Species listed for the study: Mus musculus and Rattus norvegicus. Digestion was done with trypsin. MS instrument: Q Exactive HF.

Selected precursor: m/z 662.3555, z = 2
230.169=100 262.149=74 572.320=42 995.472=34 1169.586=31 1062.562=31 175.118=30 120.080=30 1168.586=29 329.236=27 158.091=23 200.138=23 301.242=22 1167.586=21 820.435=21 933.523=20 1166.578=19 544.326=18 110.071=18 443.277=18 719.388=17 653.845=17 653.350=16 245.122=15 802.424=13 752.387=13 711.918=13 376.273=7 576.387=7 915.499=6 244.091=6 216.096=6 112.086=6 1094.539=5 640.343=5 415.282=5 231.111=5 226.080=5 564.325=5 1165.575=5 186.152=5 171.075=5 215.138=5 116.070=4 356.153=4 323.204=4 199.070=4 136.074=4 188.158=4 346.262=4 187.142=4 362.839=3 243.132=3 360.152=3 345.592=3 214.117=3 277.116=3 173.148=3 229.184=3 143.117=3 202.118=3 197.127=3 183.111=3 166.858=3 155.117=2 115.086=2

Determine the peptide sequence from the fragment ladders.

Precursor at m/z 662.3555 and 2+, hence neutral mass 1322.696 Da.

With water plus a proton (19.018) as the starting point, the y ladder from the C-terminus reads:
y1 175.118: +156.100 = R
y2 262.149: +87.031 = S
y ion 752.387: +490.238 = a gap that this step does not resolve
y ion 995.472: +243.085 = maybe D + Q, or E + N, or G + W; order not shown
The whole peptide (MH+) lies 328.23 above the last y ion, matching V with the terminal +229.16

b ladder as read from the N-terminus, with a proton (1.007) as the base:
b1 329.236: +328.229 = V with the terminal +229.16
b2 443.277: +114.041 = N
b3 572.320: +129.043 = E
b4 719.388: +147.068 = F
b5 820.435: +101.047 = T
b6 933.523: +113.088 = L/I
b7 1062.562: +129.039 = E
From the final b ion to the whole peptide (MH+ minus water): 243.13 = maybe R + S; order not shown

Peptide match [TMT6plex]-VNEFTLESR; calc. mass 1322.703 Da. Caveat: nothing in these steps tells L from I.

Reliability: 99%
Interpreted peaks: cleaved tag = 230.169; y2 = 262.149; b3 = 572.320; y8 = 995.472; b7 = 1062.562; y1 = 175.118; imm. F = 120.080; b1 = 329.236; y1-NH3 = 158.091; a1 = 301.242; b5 = 820.435; b6 = 933.523; a3 = 544.326; b2 = 443.277; b4 = 719.388; precursor-NH3 2+ = 653.845; precursor-H2O 2+ = 653.350; y2-NH3 = 245.122; b5-H2O = 802.424; y6 = 752.387; b6-H2O = 915.499; int NE = 244.091; int NE-CO = 216.096; imm. R-NH3 = 112.086; a2 = 415.282; int NE-H2O = 226.080; int TL = 215.138; int TL-CO = 187.142; int LE = 243.132; int EF = 277.116; int TL-H2O = 197.127